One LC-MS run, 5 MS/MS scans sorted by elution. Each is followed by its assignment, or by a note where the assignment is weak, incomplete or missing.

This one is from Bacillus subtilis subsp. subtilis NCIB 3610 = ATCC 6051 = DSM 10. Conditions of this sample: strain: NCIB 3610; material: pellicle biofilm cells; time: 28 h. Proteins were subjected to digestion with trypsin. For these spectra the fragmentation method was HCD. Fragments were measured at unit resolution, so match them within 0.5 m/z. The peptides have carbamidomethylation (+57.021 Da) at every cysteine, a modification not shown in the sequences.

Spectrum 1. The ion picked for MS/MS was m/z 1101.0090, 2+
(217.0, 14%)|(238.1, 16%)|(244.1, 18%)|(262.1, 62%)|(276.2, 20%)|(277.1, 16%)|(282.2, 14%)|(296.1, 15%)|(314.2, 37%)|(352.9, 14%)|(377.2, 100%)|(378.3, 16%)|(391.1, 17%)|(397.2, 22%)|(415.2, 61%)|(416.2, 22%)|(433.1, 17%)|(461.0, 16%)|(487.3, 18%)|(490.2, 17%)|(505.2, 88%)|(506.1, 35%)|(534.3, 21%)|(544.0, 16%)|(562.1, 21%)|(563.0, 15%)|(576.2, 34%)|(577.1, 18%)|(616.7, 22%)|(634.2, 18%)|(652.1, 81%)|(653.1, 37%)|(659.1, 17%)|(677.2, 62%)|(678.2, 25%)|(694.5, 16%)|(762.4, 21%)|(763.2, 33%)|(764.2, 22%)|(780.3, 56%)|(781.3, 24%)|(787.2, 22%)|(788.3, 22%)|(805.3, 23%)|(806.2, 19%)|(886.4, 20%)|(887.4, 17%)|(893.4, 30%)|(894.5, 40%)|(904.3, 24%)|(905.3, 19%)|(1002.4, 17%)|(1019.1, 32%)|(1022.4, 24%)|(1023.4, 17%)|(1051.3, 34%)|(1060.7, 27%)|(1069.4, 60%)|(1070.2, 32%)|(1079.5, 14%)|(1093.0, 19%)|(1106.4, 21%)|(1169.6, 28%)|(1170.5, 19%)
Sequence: TPTDFDQVQM(ox)EIQFKDDK
Probability correct: 0.99
Molecular formula: C95H145N23O35S
Intensity explained: 62%
Organism: Bacillus subtilis
Annotation:
(217.0, 14%) [unknown]|(238.1, 16%) [unknown]|(244.1, 18%) [y2-H2O]|(262.1, 62%) [y2]|(276.2, 20%) [unknown]|(277.1, 16%) [unknown]|(282.2, 14%) [b3-H2O]|(296.1, 15%) [unknown]|(314.2, 37%) [unknown]|(352.9, 14%) [unknown]|(377.2, 100%) [y3]|(378.3, 16%) [y3+i]|(391.1, 17%) [unknown]|(397.2, 22%) [b4-H2O]|(415.2, 61%) [b4]|(416.2, 22%) [b4+i]|(433.1, 17%) [unknown]|(461.0, 16%) [unknown]|(487.3, 18%) [y4-H2O]|(490.2, 17%) [unknown]|(505.2, 88%) [y4]|(506.1, 35%) [y4+i]|(534.3, 21%) [a5]|(544.0, 16%) [b5-H2O]|(562.1, 21%) [b5]|(563.0, 15%) [unknown]|(576.2, 34%) [unknown]|(577.1, 18%) [unknown]|(616.7, 22%) [unknown]|(634.2, 18%) [y5-H2O]|(652.1, 81%) [y5]|(653.1, 37%) [y5+i]|(659.1, 17%) [b6-H2O]|(677.2, 62%) [b6]|(678.2, 25%) [b6+i]|(694.5, 16%) [unknown]|(762.4, 21%) [y6-H2O]|(763.2, 33%) [y12^2 or y6-NH3]|(764.2, 22%) [unknown]|(780.3, 56%) [y6]|(781.3, 24%) [y6+i]|(787.2, 22%) [b7-H2O]|(788.3, 22%) [b7-NH3]|(805.3, 23%) [b7]|(806.2, 19%) [unknown]|(886.4, 20%) [b8-H2O]|(887.4, 17%) [unknown]|(893.4, 30%) [y7]|(894.5, 40%) [unknown]|(904.3, 24%) [b8]|(905.3, 19%) [unknown]|(1002.4, 17%) [unknown]|(1019.1, 32%) [unknown]|(1022.4, 24%) [y8]|(1023.4, 17%) [y8+i]|(1051.3, 34%) [unknown]|(1060.7, 27%) [unknown]|(1069.4, 60%) [unknown]|(1070.2, 32%) [unknown]|(1079.5, 14%) [unknown]|(1093.0, 19%) [unknown]|(1106.4, 21%) [unknown]|(1169.6, 28%) [y9]|(1170.5, 19%) [y9+i]

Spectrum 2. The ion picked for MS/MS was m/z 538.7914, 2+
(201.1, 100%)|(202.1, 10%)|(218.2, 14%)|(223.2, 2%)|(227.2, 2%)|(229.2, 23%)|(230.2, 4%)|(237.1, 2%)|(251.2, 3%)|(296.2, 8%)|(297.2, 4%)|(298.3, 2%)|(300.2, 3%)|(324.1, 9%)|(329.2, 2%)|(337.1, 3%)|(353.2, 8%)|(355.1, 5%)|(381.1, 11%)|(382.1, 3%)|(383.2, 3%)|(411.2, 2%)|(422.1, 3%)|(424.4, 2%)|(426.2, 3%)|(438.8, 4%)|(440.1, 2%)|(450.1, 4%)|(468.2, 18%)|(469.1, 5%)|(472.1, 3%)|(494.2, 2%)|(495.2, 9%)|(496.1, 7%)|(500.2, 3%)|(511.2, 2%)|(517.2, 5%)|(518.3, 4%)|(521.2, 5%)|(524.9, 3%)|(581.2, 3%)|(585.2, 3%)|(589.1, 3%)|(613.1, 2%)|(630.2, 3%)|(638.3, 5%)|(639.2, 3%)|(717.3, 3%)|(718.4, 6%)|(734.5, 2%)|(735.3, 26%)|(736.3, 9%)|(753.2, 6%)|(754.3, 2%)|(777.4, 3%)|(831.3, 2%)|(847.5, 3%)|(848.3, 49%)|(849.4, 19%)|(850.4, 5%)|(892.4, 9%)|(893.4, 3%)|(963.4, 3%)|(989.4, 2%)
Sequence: ILQLLDQM(ox)S
Probability correct: 0.90
Molecular formula: C46H81N11O16S
Intensity explained: 11%
Organism: Bacillus subtilis
Annotation:
(201.1, 100%) [unknown]|(202.1, 10%) [unknown]|(218.2, 14%) [unknown]|(223.2, 2%) [unknown]|(227.2, 2%) [b2]|(229.2, 23%) [unknown]|(230.2, 4%) [unknown]|(237.1, 2%) [unknown]|(251.2, 3%) [unknown]|(296.2, 8%) [unknown]|(297.2, 4%) [unknown]|(298.3, 2%) [unknown]|(300.2, 3%) [unknown]|(324.1, 9%) [unknown]|(329.2, 2%) [unknown]|(337.1, 3%) [b3-H2O]|(353.2, 8%) [unknown]|(355.1, 5%) [b3]|(381.1, 11%) [y3]|(382.1, 3%) [y3+i]|(383.2, 3%) [unknown]|(411.2, 2%) [unknown]|(422.1, 3%) [unknown]|(424.4, 2%) [unknown]|(426.2, 3%) [unknown]|(438.8, 4%) [unknown]|(440.1, 2%) [unknown]|(450.1, 4%) [unknown]|(468.2, 18%) [b4]|(469.1, 5%) [b4+i]|(472.1, 3%) [unknown]|(494.2, 2%) [unknown]|(495.2, 9%) [unknown]|(496.1, 7%) [unknown]|(500.2, 3%) [unknown]|(511.2, 2%) [unknown]|(517.2, 5%) [unknown]|(518.3, 4%) [unknown]|(521.2, 5%) [unknown]|(524.9, 3%) [unknown]|(581.2, 3%) [b5]|(585.2, 3%) [unknown]|(589.1, 3%) [unknown]|(613.1, 2%) [unknown]|(630.2, 3%) [unknown]|(638.3, 5%) [unknown]|(639.2, 3%) [unknown]|(717.3, 3%) [unknown]|(718.4, 6%) [unknown]|(734.5, 2%) [unknown]|(735.3, 26%) [unknown]|(736.3, 9%) [unknown]|(753.2, 6%) [unknown]|(754.3, 2%) [unknown]|(777.4, 3%) [unknown]|(831.3, 2%) [unknown]|(847.5, 3%) [unknown]|(848.3, 49%) [unknown]|(849.4, 19%) [unknown]|(850.4, 5%) [unknown]|(892.4, 9%) [unknown]|(893.4, 3%) [unknown]|(963.4, 3%) [y8]|(989.4, 2%) [unknown]

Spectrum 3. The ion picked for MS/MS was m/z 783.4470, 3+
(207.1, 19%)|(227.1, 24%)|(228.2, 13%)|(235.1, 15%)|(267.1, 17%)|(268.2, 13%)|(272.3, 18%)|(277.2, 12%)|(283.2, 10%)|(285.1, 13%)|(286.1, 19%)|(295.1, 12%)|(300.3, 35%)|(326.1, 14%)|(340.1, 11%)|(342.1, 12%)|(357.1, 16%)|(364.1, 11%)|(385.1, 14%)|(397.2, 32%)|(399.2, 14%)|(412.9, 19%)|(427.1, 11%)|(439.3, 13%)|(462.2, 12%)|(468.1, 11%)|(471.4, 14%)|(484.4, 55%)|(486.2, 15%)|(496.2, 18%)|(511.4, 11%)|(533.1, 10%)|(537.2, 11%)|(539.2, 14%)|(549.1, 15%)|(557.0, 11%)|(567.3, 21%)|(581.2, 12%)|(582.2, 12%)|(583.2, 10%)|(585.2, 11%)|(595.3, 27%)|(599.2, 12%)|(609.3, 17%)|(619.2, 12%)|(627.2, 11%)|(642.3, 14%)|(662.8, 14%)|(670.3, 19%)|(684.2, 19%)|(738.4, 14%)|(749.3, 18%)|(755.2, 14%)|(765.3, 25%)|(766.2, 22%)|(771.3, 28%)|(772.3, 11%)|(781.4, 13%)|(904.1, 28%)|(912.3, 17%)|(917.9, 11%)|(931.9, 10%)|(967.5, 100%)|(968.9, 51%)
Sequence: TSPLGEVVWINGQPVEIIGVLK
Probability correct: 0.90
Molecular formula: C109H178N26O31
Intensity explained: 26%
Organism: Bacillus subtilis
Annotation:
(207.1, 19%) [unknown]|(227.1, 24%) [unknown]|(228.2, 13%) [unknown]|(235.1, 15%) [unknown]|(267.1, 17%) [unknown]|(268.2, 13%) [unknown]|(272.3, 18%) [unknown]|(277.2, 12%) [unknown]|(283.2, 10%) [unknown]|(285.1, 13%) [unknown]|(286.1, 19%) [b3]|(295.1, 12%) [unknown]|(300.3, 35%) [unknown]|(326.1, 14%) [unknown]|(340.1, 11%) [unknown]|(342.1, 12%) [unknown]|(357.1, 16%) [unknown]|(364.1, 11%) [unknown]|(385.1, 14%) [unknown]|(397.2, 32%) [unknown]|(399.2, 14%) [b4]|(412.9, 19%) [unknown]|(427.1, 11%) [unknown]|(439.3, 13%) [unknown]|(462.2, 12%) [unknown]|(468.1, 11%) [unknown]|(471.4, 14%) [unknown]|(484.4, 55%) [y9^2]|(486.2, 15%) [unknown]|(496.2, 18%) [unknown]|(511.4, 11%) [unknown]|(533.1, 10%) [unknown]|(537.2, 11%) [unknown]|(539.2, 14%) [unknown]|(549.1, 15%) [unknown]|(557.0, 11%) [unknown]|(567.3, 21%) [unknown]|(581.2, 12%) [unknown]|(582.2, 12%) [unknown]|(583.2, 10%) [unknown]|(585.2, 11%) [b6]|(595.3, 27%) [unknown]|(599.2, 12%) [unknown]|(609.3, 17%) [unknown]|(619.2, 12%) [unknown]|(627.2, 11%) [b12^2]|(642.3, 14%) [y6]|(662.8, 14%) [unknown]|(670.3, 19%) [unknown]|(684.2, 19%) [b7]|(738.4, 14%) [unknown]|(749.3, 18%) [unknown]|(755.2, 14%) [unknown]|(765.3, 25%) [b8-H2O]|(766.2, 22%) [unknown]|(771.3, 28%) [y7]|(772.3, 11%) [y7+i]|(781.4, 13%) [unknown]|(904.1, 28%) [unknown]|(912.3, 17%) [unknown]|(917.9, 11%) [unknown]|(931.9, 10%) [unknown]|(967.5, 100%) [y9]|(968.9, 51%) [unknown]

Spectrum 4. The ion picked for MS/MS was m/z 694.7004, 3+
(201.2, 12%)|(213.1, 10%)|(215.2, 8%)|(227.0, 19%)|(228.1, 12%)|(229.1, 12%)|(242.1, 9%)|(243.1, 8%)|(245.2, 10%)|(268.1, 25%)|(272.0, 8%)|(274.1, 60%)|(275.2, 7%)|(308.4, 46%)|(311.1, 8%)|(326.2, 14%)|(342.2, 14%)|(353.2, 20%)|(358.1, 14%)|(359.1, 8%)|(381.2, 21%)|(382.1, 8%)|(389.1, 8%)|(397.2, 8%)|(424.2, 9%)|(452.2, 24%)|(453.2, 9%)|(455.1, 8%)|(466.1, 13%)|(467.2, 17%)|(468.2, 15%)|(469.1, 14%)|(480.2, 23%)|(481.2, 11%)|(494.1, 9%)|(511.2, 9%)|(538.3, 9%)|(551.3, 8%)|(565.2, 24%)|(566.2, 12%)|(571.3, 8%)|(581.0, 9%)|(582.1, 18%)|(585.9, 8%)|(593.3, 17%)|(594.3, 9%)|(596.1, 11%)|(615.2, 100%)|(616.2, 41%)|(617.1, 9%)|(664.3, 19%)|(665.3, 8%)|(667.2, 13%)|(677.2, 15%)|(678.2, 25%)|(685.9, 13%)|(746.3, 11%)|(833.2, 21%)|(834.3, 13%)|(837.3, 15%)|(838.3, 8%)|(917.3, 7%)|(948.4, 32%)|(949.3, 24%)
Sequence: LAPAVLVIEDIDSMPEDVR
Probability correct: 0.99
Molecular formula: C91H152N22O31S
Intensity explained: 44%
Organism: Bacillus subtilis
Annotation:
(201.2, 12%) [unknown]|(213.1, 10%) [unknown]|(215.2, 8%) [unknown]|(227.0, 19%) [unknown]|(228.1, 12%) [unknown]|(229.1, 12%) [unknown]|(242.1, 9%) [unknown]|(243.1, 8%) [unknown]|(245.2, 10%) [unknown]|(268.1, 25%) [unknown]|(272.0, 8%) [unknown]|(274.1, 60%) [y2]|(275.2, 7%) [unknown]|(308.4, 46%) [y5^2]|(311.1, 8%) [unknown]|(326.2, 14%) [unknown]|(342.2, 14%) [unknown]|(353.2, 20%) [b4]|(358.1, 14%) [unknown]|(359.1, 8%) [unknown]|(381.2, 21%) [unknown]|(382.1, 8%) [unknown]|(389.1, 8%) [y3]|(397.2, 8%) [unknown]|(424.2, 9%) [unknown]|(452.2, 24%) [b5]|(453.2, 9%) [b5+i]|(455.1, 8%) [unknown]|(466.1, 13%) [unknown]|(467.2, 17%) [unknown]|(468.2, 15%) [unknown]|(469.1, 14%) [unknown]|(480.2, 23%) [unknown]|(481.2, 11%) [unknown]|(494.1, 9%) [unknown]|(511.2, 9%) [b10^2]|(538.3, 9%) [unknown]|(551.3, 8%) [unknown]|(565.2, 24%) [b6]|(566.2, 12%) [b6+i]|(571.3, 8%) [unknown]|(581.0, 9%) [unknown]|(582.1, 18%) [unknown]|(585.9, 8%) [unknown]|(593.3, 17%) [unknown]|(594.3, 9%) [unknown]|(596.1, 11%) [unknown]|(615.2, 100%) [y5]|(616.2, 41%) [y5+i]|(617.1, 9%) [unknown]|(664.3, 19%) [b7]|(665.3, 8%) [b7+i]|(667.2, 13%) [unknown]|(677.2, 15%) [unknown]|(678.2, 25%) [unknown]|(685.9, 13%) [unknown]|(746.3, 11%) [y6]|(833.2, 21%) [y7]|(834.3, 13%) [y7+i]|(837.3, 15%) [unknown]|(838.3, 8%) [unknown]|(917.3, 7%) [unknown]|(948.4, 32%) [y8]|(949.3, 24%) [unknown]

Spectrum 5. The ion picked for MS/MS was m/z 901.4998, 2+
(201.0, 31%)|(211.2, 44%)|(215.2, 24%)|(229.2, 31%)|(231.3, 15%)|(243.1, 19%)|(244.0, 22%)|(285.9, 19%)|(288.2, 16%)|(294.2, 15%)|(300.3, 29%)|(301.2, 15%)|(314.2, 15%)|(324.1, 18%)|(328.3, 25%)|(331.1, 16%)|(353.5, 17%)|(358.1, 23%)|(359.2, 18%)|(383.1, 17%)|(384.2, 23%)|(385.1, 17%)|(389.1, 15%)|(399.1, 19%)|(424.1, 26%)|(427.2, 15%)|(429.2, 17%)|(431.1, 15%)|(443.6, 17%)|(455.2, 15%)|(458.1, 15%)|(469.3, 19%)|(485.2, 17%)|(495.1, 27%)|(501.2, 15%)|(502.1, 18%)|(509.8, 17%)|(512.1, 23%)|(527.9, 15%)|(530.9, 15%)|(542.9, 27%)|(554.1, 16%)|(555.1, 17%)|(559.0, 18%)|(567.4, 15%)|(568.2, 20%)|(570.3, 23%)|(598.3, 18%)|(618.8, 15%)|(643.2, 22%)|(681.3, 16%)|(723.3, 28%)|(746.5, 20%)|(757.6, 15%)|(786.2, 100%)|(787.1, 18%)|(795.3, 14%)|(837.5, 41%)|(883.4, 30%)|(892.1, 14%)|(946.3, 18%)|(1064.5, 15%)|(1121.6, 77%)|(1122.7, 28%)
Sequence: DLEPILGMFVNTLALR
Probability correct: 0.80
Other possibilities: DLEPIIGMFVNTLAIR (confidence 0.15)
Annotation, assuming the first:
(201.0, 31%) [a2]|(211.2, 44%) [b2-H2O]|(215.2, 24%) [unknown]|(229.2, 31%) [b2]|(231.3, 15%) [unknown]|(243.1, 19%) [unknown]|(244.0, 22%) [unknown]|(285.9, 19%) [unknown]|(288.2, 16%) [y2]|(294.2, 15%) [unknown]|(300.3, 29%) [unknown]|(301.2, 15%) [unknown]|(314.2, 15%) [unknown]|(324.1, 18%) [unknown]|(328.3, 25%) [unknown]|(331.1, 16%) [unknown]|(353.5, 17%) [unknown]|(358.1, 23%) [b3]|(359.2, 18%) [unknown]|(383.1, 17%) [unknown]|(384.2, 23%) [unknown]|(385.1, 17%) [unknown]|(389.1, 15%) [unknown]|(399.1, 19%) [unknown]|(424.1, 26%) [unknown]|(427.2, 15%) [a4]|(429.2, 17%) [unknown]|(431.1, 15%) [unknown]|(443.6, 17%) [unknown]|(455.2, 15%) [b4]|(458.1, 15%) [unknown]|(469.3, 19%) [unknown]|(485.2, 17%) [unknown]|(495.1, 27%) [unknown]|(501.2, 15%) [unknown]|(502.1, 18%) [unknown]|(509.8, 17%) [unknown]|(512.1, 23%) [unknown]|(527.9, 15%) [unknown]|(530.9, 15%) [unknown]|(542.9, 27%) [unknown]|(554.1, 16%) [unknown]|(555.1, 17%) [unknown]|(559.0, 18%) [unknown]|(567.4, 15%) [unknown]|(568.2, 20%) [b5]|(570.3, 23%) [unknown]|(598.3, 18%) [unknown]|(618.8, 15%) [unknown]|(643.2, 22%) [unknown]|(681.3, 16%) [b6]|(723.3, 28%) [unknown]|(746.5, 20%) [unknown]|(757.6, 15%) [unknown]|(786.2, 100%) [y7]|(787.1, 18%) [y7+i]|(795.3, 14%) [unknown]|(837.5, 41%) [unknown]|(883.4, 30%) [unknown]|(892.1, 14%) [unknown]|(946.3, 18%) [unknown]|(1064.5, 15%) [y9]|(1121.6, 77%) [y10]|(1122.7, 28%) [y10+i]